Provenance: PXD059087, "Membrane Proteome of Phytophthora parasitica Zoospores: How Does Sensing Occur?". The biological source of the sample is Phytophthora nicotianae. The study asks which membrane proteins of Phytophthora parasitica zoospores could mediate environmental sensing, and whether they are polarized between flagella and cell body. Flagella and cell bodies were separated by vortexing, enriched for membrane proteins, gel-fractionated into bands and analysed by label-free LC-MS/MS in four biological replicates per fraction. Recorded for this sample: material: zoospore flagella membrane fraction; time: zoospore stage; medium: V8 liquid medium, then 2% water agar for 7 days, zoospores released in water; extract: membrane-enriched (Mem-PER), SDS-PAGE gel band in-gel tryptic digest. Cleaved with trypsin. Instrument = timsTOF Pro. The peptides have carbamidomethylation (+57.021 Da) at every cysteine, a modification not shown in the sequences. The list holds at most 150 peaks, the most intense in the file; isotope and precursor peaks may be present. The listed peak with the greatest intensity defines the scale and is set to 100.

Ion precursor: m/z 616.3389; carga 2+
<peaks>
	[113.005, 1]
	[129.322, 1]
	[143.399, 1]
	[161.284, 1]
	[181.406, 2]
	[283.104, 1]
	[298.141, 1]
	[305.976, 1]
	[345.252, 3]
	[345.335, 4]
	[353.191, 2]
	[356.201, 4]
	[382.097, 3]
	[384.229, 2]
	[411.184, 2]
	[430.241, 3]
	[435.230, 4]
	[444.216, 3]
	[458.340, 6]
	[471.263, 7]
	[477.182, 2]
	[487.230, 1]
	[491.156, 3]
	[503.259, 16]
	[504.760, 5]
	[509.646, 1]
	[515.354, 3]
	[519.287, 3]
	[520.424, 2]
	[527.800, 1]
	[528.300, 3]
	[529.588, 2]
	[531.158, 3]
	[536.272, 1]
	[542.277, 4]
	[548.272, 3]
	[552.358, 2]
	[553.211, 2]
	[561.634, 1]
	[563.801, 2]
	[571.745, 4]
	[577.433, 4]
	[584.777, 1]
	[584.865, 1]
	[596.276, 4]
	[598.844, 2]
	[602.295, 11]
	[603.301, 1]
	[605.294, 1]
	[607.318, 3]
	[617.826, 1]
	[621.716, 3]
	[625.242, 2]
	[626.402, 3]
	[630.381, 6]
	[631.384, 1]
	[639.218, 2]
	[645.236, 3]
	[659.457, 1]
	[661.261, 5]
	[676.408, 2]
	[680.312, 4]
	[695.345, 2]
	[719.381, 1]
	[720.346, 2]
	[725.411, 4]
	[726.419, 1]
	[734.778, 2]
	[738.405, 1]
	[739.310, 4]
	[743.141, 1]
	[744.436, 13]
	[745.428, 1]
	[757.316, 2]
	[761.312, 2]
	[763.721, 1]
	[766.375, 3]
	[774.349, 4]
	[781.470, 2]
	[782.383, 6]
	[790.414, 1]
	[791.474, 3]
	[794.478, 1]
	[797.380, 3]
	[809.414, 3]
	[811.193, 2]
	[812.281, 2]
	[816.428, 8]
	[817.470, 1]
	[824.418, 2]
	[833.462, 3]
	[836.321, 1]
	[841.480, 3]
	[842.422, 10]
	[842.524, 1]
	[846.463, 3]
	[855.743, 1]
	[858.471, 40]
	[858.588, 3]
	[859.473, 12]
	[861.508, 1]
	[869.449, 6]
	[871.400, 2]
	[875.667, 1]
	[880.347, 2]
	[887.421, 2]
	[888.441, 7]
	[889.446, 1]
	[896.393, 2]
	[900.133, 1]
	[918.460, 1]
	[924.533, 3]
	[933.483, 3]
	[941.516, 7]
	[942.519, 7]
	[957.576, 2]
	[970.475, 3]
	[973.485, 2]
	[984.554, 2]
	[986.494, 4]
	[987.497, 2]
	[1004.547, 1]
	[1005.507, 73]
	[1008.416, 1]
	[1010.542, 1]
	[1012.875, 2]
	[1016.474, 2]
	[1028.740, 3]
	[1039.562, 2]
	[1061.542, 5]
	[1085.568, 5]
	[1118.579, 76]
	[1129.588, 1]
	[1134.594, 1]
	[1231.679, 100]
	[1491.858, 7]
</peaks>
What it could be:
1) ILM[+15.9949]NNDGIVVK 99%
PTMs: oxidation on M3 | Chemical formula: C53H94N14O17S | Calculated mass: 1230.6642 Da | Mass error: -0.8 ppm | Explained intensity: 58% | Cleavages seen: 10 of 10 | Specificity: one end was not made by the enzyme
Marked peaks:
345.252  y3
356.201  b3-H2O
458.340  y4
491.156  int(M[+15.9949]NND)
503.259  y9++
515.354  y5
602.295  b5
603.301  b5 isotope
630.381  y6
631.384  y6 isotope
744.436  y7
757.316  b7-NH3
774.349  b7
858.471  y8
859.473  y8 isotope
887.421  b8
986.494  b9
987.497  b9 isotope
1005.507  y9
1085.568  b10
1118.579  y10
1231.679  prec